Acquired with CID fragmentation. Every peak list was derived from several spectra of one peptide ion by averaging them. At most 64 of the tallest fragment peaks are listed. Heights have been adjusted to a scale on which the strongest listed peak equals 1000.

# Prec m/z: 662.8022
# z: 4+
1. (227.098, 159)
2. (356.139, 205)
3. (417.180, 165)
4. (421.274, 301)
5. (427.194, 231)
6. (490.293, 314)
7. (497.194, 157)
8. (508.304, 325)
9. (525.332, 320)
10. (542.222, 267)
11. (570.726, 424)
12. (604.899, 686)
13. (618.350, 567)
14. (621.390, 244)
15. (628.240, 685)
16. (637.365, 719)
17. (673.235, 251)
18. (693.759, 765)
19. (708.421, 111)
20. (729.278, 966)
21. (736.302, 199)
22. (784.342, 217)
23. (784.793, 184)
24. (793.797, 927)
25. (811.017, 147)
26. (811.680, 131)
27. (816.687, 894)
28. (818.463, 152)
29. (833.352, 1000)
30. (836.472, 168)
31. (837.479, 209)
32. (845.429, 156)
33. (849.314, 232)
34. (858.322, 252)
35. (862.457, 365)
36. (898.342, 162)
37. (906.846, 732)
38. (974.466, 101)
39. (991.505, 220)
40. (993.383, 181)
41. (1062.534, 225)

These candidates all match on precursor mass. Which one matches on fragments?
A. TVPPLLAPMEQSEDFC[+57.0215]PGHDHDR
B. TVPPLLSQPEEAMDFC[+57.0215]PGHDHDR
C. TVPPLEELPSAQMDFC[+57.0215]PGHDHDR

Candidate B. Compare the matched b and y ions: 14 for A, 22 for B and 15 for C.

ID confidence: 99%
Fragment assignments: 227.10 -> y5+++, 356.14 -> internal-PEE, 417.18 -> y7++, 421.27 -> internal-PPLL, 427.19 -> y3, 490.29 -> b5-H2O, 497.19 -> y8++, 508.30 -> b5, 542.22 -> y4, 570.73 -> y9++, 604.90 -> y15+++, 621.39 -> b6, 628.24 -> y10++, 673.24 -> internal-PEEAMD, 693.76 -> y11++, 708.42 -> b7, 729.28 -> y12++, 736.30 -> y6, 784.34 -> y20+++, 784.79 -> y13-H2O++, 793.80 -> y13++, 816.69 -> y21+++, 818.46 -> b8-H2O, 833.35 -> y7, 836.47 -> b8, 849.31 -> y14-H2O++, 858.32 -> y14++, 898.34 -> y15-NH3++, 906.85 -> y15++, 993.38 -> y8